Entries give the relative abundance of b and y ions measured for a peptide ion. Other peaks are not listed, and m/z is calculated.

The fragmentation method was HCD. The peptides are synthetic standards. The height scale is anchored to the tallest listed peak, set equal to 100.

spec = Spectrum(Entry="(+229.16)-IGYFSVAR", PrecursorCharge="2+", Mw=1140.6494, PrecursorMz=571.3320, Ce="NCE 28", msms={175.119: (100, "y1"), 246.156: (6, "y2"), 343.254: (52, "b1"), 345.224: (3, "y3"), 400.276: (11, "b2"), 432.257: (3, "y4"), 563.339: (25, "b3"), 579.325: (8, "y5"), 710.407: (11, "b4"), 742.388: (4, "y6"), 797.440: (28, "b5"), 799.410: (45, "y7"), 896.508: (25, "b6"), 967.545: (28, "b7")})

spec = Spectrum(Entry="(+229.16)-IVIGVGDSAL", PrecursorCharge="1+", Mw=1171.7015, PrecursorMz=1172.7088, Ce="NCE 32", msms={343.254: (63, "b1"), 442.323: (100, "b2"), 462.219: (1, "y5"), 555.407: (66, "b3"), 561.288: (1, "y6"), 612.428: (61, "b4"), 618.309: (4, "y7"), 711.497: (36, "b5"), 731.393: (4, "y8"), 768.518: (10, "b6"), 830.462: (2, "y9"), 883.545: (34, "b7"), 970.577: (13, "b8"), 1041.614: (10, "b9")})

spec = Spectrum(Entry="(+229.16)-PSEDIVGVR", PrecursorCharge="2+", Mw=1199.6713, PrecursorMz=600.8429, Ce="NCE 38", msms={175.119: (100, "y1"), 274.187: (6, "y2"), 327.223: (1, "b1"), 331.209: (12, "y3"), 414.255: (8, "b2"), 430.277: (8, "y4"), 543.361: (79, "y5"), 658.325: (72, "b4"), 771.409: (28, "b5"), 787.431: (3, "y7"), 870.477: (13, "b6"), 874.463: (6, "y8"), 927.498: (21, "b7")})

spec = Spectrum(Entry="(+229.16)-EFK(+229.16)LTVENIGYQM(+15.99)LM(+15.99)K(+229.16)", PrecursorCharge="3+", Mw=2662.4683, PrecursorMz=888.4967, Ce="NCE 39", msms={262.159: (2, "y2^2"), 318.701: (2, "y3^2"), 359.213: (19, "b1"), 376.276: (55, "y1"), 432.273: (14, "b3^2"), 488.815: (22, "b4^2"), 506.281: (8, "b2"), 523.311: (17, "y2"), 539.339: (58, "b5^2"), 588.873: (29, "b6^2"), 636.395: (12, "y3"), 653.395: (58, "b7^2"), 710.416: (100, "b8^2"), 766.958: (18, "b9^2"), 795.469: (33, "b10^2"), 863.539: (15, "b3"), 877.000: (6, "b11^2"), 941.030: (5, "b12^2"), 976.623: (7, "b4"), 1077.671: (7, "b5"), 1176.739: (5, "b6"), 1305.782: (4, "b7"), 1419.825: (4, "b8")})

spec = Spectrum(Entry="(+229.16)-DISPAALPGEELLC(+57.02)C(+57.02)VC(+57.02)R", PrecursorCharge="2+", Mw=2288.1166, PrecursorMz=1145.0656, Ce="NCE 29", msms={345.197: (29, "b1"), 458.281: (31, "b2"), 545.313: (51, "b3"), 594.249: (3, "y4"), 713.403: (14, "b5"), 754.279: (6, "y5"), 784.440: (46, "b6"), 867.363: (3, "y6"), 897.524: (77, "b7"), 980.447: (9, "y7"), 1109.490: (9, "y8"), 1180.641: (3, "b10"), 1295.554: (6, "y10"), 1309.684: (3, "b11"), 1392.607: (100, "y11"), 1422.768: (3, "b12"), 1505.691: (17, "y12"), 1535.852: (6, "b13"), 1576.728: (14, "y13"), 1647.765: (6, "y14"), 1744.818: (37, "y15"), 1831.850: (17, "y16"), 1944.934: (9, "y17")})

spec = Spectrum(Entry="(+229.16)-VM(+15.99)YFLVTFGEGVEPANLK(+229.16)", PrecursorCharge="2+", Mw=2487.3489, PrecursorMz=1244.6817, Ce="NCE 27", msms={329.239: (18, "b1"), 376.276: (47, "y1"), 476.274: (10, "b2"), 489.360: (17, "y2"), 603.403: (12, "y3"), 639.337: (11, "b3"), 771.493: (100, "y5"), 786.406: (19, "b4"), 899.490: (36, "b5"), 900.535: (41, "y6"), 998.558: (56, "b6"), 1056.625: (38, "y8"), 1099.606: (22, "b7"), 1242.689: (42, "y10"), 1389.758: (14, "y11"), 1490.805: (25, "y12"), 1717.871: (12, "b13")})

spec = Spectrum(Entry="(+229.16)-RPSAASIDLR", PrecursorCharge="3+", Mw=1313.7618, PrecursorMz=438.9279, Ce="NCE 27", msms={175.119: (7, "y1"), 193.639: (1, "b1^2"), 288.203: (49, "y2"), 400.235: (2, "b6^2"), 456.777: (2, "b7^2"), 514.290: (100, "b8^2"), 516.314: (1, "y4"), 570.356: (3, "b3"), 570.832: (2, "b9^2"), 603.346: (4, "y5"), 674.383: (2, "y6")})

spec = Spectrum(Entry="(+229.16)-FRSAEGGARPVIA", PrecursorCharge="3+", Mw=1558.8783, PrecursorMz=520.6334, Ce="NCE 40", msms={203.139: (36, "y2"), 267.173: (54, "b2^2"), 310.690: (14, "b3^2"), 346.208: (11, "b4^2"), 377.239: (18, "b1"), 399.260: (11, "y4"), 410.729: (43, "b5^2"), 439.240: (14, "b6^2"), 467.751: (46, "b7^2"), 503.269: (71, "b8^2"), 555.361: (11, "y5"), 581.320: (7, "b9^2"), 679.381: (14, "b11^2"), 683.420: (14, "y7"), 740.441: (100, "y8"), 820.451: (7, "b5"), 869.484: (32, "y9"), 940.521: (14, "y10"), 1027.553: (14, "y11")})

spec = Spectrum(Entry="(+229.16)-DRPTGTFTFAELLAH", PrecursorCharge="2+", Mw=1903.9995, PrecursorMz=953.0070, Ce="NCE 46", msms={156.077: (100, "y1"), 227.114: (22, "y2"), 340.198: (1, "y3"), 345.197: (12, "b1"), 501.298: (7, "b2"), 502.772: (5, "b7^2"), 553.296: (17, "b8^2"), 626.830: (14, "b9^2"), 662.348: (6, "b10^2"), 726.870: (2, "b11^2"), 857.468: (2, "b6"), 1004.536: (1, "b7"), 1105.584: (4, "b8"), 1252.652: (2, "b9"), 1307.663: (2, "y12"), 1323.689: (1, "b10"), 1452.732: (2, "b11")})

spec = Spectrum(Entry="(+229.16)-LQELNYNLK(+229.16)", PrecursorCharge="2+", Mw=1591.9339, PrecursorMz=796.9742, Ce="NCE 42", msms={343.254: (100, "b1"), 376.276: (82, "y1"), 471.313: (73, "b2"), 489.360: (35, "y2"), 600.355: (85, "b3"), 603.403: (25, "y3"), 713.440: (27, "b4"), 766.466: (14, "y4"), 827.482: (34, "b5"), 880.509: (11, "y5"), 990.546: (9, "b6"), 993.593: (5, "y6"), 1104.589: (10, "b7"), 1122.636: (3, "y7"), 1217.673: (3, "b8"), 1250.694: (2, "y8")})

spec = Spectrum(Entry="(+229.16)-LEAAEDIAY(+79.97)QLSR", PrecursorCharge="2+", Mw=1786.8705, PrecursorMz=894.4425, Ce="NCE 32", msms={175.119: (78, "y1"), 262.151: (27, "y2"), 343.254: (60, "b1"), 375.235: (16, "y3"), 472.297: (80, "b2"), 503.294: (12, "y4"), 543.334: (35, "b3"), 614.371: (33, "b4"), 743.414: (35, "b5"), 817.360: (13, "y6"), 858.441: (100, "b6"), 930.444: (82, "y7"), 971.525: (33, "b7"), 1042.562: (32, "b8"), 1045.471: (22, "y8"), 1174.514: (11, "y9"), 1245.551: (22, "y10"), 1285.591: (16, "b9"), 1316.588: (23, "y11"), 1413.650: (25, "b10"), 1445.631: (21, "y12"), 1613.766: (23, "b12")})

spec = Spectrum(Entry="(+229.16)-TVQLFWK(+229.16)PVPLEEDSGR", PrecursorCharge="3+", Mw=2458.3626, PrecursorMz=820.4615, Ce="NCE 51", msms={175.119: (39, "y1"), 232.140: (9, "y2"), 319.172: (84, "y3"), 331.218: (71, "b1"), 430.286: (55, "b2"), 434.199: (13, "y4"), 558.345: (100, "b3"), 563.242: (8, "y5"), 671.429: (35, "b4"), 681.421: (3, "b7^2"), 692.285: (5, "y6"), 805.369: (2, "y7"), 818.497: (15, "b5"), 902.421: (13, "y8"), 1001.490: (1, "y9"), 1004.577: (2, "b6"), 1098.543: (7, "y10")})

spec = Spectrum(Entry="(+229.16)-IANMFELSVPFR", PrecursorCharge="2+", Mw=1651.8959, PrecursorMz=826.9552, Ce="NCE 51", msms={175.119: (69, "y1"), 322.187: (6, "y2"), 343.254: (59, "b1"), 414.291: (42, "b2"), 419.240: (28, "y3"), 518.309: (6, "y4"), 528.334: (100, "b3"), 605.341: (4, "y5"), 659.375: (58, "b4"), 718.425: (6, "y6"), 806.443: (21, "b5"), 847.467: (1, "y7"), 935.486: (18, "b6")})